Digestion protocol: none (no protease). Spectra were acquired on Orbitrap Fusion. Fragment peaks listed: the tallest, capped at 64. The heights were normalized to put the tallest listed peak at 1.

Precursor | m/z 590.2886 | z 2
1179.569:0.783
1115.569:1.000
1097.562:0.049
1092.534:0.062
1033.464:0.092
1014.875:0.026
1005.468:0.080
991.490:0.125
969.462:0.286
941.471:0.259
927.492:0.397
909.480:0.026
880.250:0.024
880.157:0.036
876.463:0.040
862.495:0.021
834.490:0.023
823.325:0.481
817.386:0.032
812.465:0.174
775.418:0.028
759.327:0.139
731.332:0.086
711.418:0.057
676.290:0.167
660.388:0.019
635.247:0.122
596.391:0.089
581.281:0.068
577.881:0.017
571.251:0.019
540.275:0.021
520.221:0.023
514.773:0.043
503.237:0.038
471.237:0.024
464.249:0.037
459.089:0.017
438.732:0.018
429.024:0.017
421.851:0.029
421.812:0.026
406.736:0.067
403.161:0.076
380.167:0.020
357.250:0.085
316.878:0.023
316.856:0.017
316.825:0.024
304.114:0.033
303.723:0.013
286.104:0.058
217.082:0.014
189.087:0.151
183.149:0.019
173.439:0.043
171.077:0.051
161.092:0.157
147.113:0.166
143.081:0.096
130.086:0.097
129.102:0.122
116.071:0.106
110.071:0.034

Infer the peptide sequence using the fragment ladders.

The neutral mass is 1178.563 Da for the 2+ precursor at m/z 590.2886.

y-ion series, C-terminus onward, starting at 19.018 (water plus a proton):
y1 147.113: +128.095 = K
y3 357.250: +210.137 = a gap that may be L/I + P (this step gives no order)
y5 660.388: +303.138 = a gap that may be M(+15.99) + R (this step gives no order)
y6 775.418: +115.030 = D
y7 876.463: +101.045 = T
y8 991.490: +115.027 = D
y9 1092.534: +101.044 = T
Mass difference, last y ion to MH+: 87.04 = S

b series read N-terminus first; origin at a proton (1.007):
b2 189.087: +188.080 = a gap that may be G + M, or S + T (this step gives no order)
b3 304.114: +115.027 = D
b 676.290: +372.176 = a mass that would fit W + W
b 823.325: +147.035 = M(+15.99)
b 1033.464: +210.139 = a gap that may be L/I + P (this step gives no order)
Whole peptide (MH+, less water) minus the last b ion: 128.10 = K

Given the precursor mass, the b ion at 676.290 and the y ion at 660.388 break bonds that are 156.10 apart: R

Reading, N- to C-terminus: STDTDRM(+15.99)<gap 210.139>K (unresolved stretches are given as masses).

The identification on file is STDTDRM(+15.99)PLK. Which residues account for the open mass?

PL weighs 210.137, for the gap of 210.139.
Calculated mass 1178.560 Da; observed 1178.563 Da.

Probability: 99%
Assignments: 147.113 is y1; 357.250 is y3; 660.388 is y5; 775.418 is y6; 876.463 is y7; 438.732 is y7(2+); 991.490 is y8; 1092.534 is y9; 189.087 is b2; 304.114 is b3; 676.290 is b6; 823.325 is b7; 1033.464 is b9; 129.102 is y1-H2O; 130.086 is y1-NH3; 596.391 is y5-CH4SO; 711.418 is y6-CH4SO; 812.465 is y7-CH4SO; 406.736 is y7-CH4SO(2+); 927.492 is y8-CH4SO; 171.077 is b2-H2O; 286.104 is b3-H2O; 759.327 is b7-CH4SO; 403.161 is b7-H2O(2+); 969.462 is b9-CH4SO; 161.092 is a2; 1005.468 is a9; 581.281 is prec-H2O(2+); 1179.569 is prec; 520.221 is int(TDRM(+15.99))